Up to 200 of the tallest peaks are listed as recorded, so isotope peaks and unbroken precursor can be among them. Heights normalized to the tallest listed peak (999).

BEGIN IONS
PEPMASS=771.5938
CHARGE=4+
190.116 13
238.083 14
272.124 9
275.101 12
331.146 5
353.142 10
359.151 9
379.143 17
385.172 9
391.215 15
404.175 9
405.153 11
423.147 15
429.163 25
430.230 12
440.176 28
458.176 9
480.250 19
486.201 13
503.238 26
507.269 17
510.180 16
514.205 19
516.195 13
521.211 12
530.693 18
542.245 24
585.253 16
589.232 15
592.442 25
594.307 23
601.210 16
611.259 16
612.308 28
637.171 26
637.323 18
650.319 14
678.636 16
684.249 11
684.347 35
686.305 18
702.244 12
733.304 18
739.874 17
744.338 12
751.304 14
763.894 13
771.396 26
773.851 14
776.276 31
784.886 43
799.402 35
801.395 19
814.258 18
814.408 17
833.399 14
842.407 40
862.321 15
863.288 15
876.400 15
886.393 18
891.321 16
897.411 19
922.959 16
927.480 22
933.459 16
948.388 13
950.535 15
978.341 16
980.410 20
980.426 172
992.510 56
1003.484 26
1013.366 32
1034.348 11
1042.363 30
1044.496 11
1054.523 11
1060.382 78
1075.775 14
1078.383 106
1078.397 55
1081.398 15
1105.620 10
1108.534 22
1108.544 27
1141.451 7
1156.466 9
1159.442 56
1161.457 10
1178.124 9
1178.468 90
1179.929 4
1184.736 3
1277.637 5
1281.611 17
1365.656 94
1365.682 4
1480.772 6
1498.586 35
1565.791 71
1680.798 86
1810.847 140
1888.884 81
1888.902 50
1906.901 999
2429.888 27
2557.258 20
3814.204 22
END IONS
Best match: GDGFHC[+57.0215]TSDTVPEDSISGLKPC[+57.0215]EYQQR
Assignment confidence: 90%
Modifications: carbamidomethylation on C6 and carbamidomethylation on C22
Elemental formula: C128H195N37O48S2
Calculated mass: 3082.3397 Da
Intensity explained: 52%
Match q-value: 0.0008
Stretches of unproven order: G1-H5, C6-S8, D9-T10, P12-E13, S17-L19, P21-E23, Y24-R27
Marked peaks: 594.307 y4; 980.426 y7; 1108.534 y8; 1365.656 y11; 739.874 y12++; 1565.791 y13; 1680.798 y14; 1906.901 y16; 1003.484 y17++; 514.205 b5; 862.321 b8; 1078.383 b10; 589.232 b11++; 1888.884 y16-H2O; 379.143 b7-H2O++; 1060.382 b10-H2O; 530.693 b10-H2O++; 1159.442 b11-H2O; 429.163 internal PEDS; 542.245 internal PEDSI

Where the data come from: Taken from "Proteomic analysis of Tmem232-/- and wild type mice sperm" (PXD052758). The sample was sourced from Mus musculus. Sperm lysed in 8 M urea with protease inhibitors, sonicated, BCA-quantified, trypsin-digested, TMT-labelled; UPLC coupled to timsTOF Pro; MaxQuant search against UniProt mouse. Conditions of this sample: material: sperm from caudal epididymis; time: 8 weeks old; multiplexed genotypes: Tmem232 knockout and wild type. Digestion of the proteins employed trypsin. Note that the instrument was timsTOF Pro. These are deconvoluted peaks, so an ion of higher charge, the precursor included, can appear at its 1+ m/z.